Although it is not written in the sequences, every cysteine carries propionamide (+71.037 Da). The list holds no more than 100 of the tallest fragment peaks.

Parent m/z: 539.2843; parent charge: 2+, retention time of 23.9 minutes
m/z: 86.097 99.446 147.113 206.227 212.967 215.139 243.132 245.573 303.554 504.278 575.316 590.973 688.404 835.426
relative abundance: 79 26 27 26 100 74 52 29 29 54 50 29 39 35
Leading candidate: LEM[Oxidation]LAASQAK (99%)
PTMs: oxidation on M3
Formula: C45H80N12O16S
Calculated mass: 1076.5536 Da
Explained intensity: 63%
Protein match: Acyl-CoA-binding domain-containing protein 5 (ACBD5, P07106)
Protein positions: 471-480
Protein's organism: Bos taurus
Order not fixed by the main ion series: L1-E2, A6-A9
Annotated peaks: 86.097 Imm-L/I | 147.113 y1 | 215.139 a2 | 243.132 b2 | 504.278 y5 | 575.316 y6 | 688.404 y7 | 835.426 y8

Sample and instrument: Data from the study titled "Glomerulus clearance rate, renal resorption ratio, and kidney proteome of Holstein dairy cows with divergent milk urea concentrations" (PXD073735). The origin of the sample is Bos taurus. Experimental condition: strain: German Holstein; material: kidney cortex and medulla; medium: total mixed ration, 15% crude protein. The sample was digested using trypsin. Instrument used: Q Exactive HF.